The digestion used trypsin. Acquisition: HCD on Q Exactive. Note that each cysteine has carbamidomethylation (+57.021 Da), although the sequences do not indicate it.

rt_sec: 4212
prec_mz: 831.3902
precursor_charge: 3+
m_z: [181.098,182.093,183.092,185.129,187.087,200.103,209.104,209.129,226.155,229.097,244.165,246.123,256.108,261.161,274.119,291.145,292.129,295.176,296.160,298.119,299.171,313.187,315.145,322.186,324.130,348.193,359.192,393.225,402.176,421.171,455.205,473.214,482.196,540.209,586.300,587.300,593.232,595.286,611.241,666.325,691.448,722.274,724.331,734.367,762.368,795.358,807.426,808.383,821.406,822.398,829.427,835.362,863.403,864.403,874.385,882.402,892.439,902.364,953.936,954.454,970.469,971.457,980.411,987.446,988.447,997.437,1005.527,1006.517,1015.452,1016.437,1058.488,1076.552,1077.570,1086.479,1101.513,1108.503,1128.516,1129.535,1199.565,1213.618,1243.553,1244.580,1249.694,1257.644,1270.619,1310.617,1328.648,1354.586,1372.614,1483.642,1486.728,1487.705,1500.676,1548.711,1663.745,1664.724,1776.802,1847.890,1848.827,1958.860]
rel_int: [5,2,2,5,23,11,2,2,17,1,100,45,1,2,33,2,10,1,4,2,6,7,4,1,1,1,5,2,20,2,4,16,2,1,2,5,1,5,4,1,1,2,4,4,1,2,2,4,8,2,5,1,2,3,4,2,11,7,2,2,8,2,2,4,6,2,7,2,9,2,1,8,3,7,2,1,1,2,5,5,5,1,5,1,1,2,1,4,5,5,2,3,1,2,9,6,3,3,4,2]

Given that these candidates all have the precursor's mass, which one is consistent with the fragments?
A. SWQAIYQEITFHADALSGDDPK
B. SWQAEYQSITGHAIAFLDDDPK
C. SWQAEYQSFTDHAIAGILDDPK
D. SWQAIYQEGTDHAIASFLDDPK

Pick D, SWQAIYQEGTDHAIASFLDDPK. The b and y ions that match come to 10 for A, 7 for B, 8 for C and 17 for D.

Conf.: highly likely
Fragment ions:
- 244.165: y2
- 246.123: a2
- 274.119: b2
- 402.176: b3
- 226.155: y2-H2O
- 473.214: b4
- 200.103: internal-QA
- 892.439: y8
- 292.129: internal-YQ
- 1076.552: y10
- 821.406: y7
- 1005.527: y9
- 313.187: internal-QAI
- 988.447: b8-H2O
- 1213.618: y11
- 359.192: y3
- 185.129: internal-AI
- 587.300: y5
- 734.367: y6
- 315.145: internal-WQ
- 455.205: b4-H2O
- 808.383: y15^2
- 421.171: internal-YQE
- 953.936: y17^2
- 863.403: y16-H2O^2
- 209.104: internal-HA
- 1486.728: y14
- 586.300: b5
- 261.161: internal-FL
- 393.225: internal-HAIA
- 1101.513: y20-NH3^2
- 1058.488: b19-H2O^2
- 1328.648: y12
- 229.097: y4-NH3^2
- 322.186: internal-HAI
- 348.193: internal-AIY
- 324.130: internal-DHA
- 256.108: b2-H2O